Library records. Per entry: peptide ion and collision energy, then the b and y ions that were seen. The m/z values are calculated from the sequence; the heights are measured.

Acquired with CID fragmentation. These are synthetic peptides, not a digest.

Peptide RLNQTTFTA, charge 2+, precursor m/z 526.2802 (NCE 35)
191.103: 120 y2;
338.171: 80 y3;
431.233: 30 b7++;
439.219: 30 y4;
481.756: 999 b8++;
512.294: 50 b4;
540.266: 20 y5;
613.342: 50 b5;
714.389: 140 b6;
861.458: 350 b7

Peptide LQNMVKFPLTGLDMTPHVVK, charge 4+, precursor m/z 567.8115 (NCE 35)
227.475: 20 y6+++;
242.150: 120 b2;
246.181: 40 y2;
290.184: 30 y5++;
340.708: 20 y6++;
345.250: 50 y3;
356.193: 40 b3;
357.702: 20 b6++;
399.881: 40 y11+++;
406.228: 90 y7++;
431.236: 40 b7++;
437.576: 20 y12+++;
463.742: 110 y8++;
469.927: 140 y13+++;
479.763: 40 b8++;
482.309: 30 y4;
487.233: 60 b4;
518.950: 100 y14+++;
520.284: 70 y9++;
536.305: 70 b9++;
548.795: 180 y10++;
561.648: 60 y15+++;
579.361: 170 y5;
586.302: 60 b5;
594.671: 80 y16+++;
599.318: 140 y11++;
615.339: 40 b11++;
638.351: 90 y17+++;
641.999: 40 b17+++;
655.860: 60 y12++;
675.022: 50 b18+++;
676.365: 999 y18+++;
680.409: 90 y6;
704.387: 220 y13++;
708.044: 50 b19+++;
714.397: 100 b6;
719.052: 70 y19+++;
729.395: 150 b13++;
777.921: 100 y14++;
794.915: 40 b14++;
811.449: 50 y7;
841.969: 20 y15++;
845.439: 20 b15++;
861.465: 50 b7;
891.503: 60 y16++;
926.476: 60 y8

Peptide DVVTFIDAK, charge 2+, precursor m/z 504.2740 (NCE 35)
215.103: 470 b2;
218.150: 30 y2;
223.634: 30 y4++;
314.171: 240 b3;
333.177: 70 y3;
397.226: 140 y7++;
415.219: 140 b4;
446.261: 140 y4;
562.287: 40 b5;
593.329: 210 y5;
675.371: 50 b6;
694.377: 679 y6;
790.398: 30 b7;
793.445: 999 y7;
861.435: 10 b8

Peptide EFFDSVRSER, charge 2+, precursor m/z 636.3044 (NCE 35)
277.118: 20 b2;
367.201: 999 y6++;
391.194: 100 y3;
424.715: 40 y7++;
498.249: 70 y8++;
539.214: 20 b4;
547.295: 10 y4;
571.783: 569 y9++;
626.246: 10 b5;
733.395: 70 y6;
848.422: 20 y7;
881.415: 40 b7;
968.447: 20 b8;
1097.490: 230 b9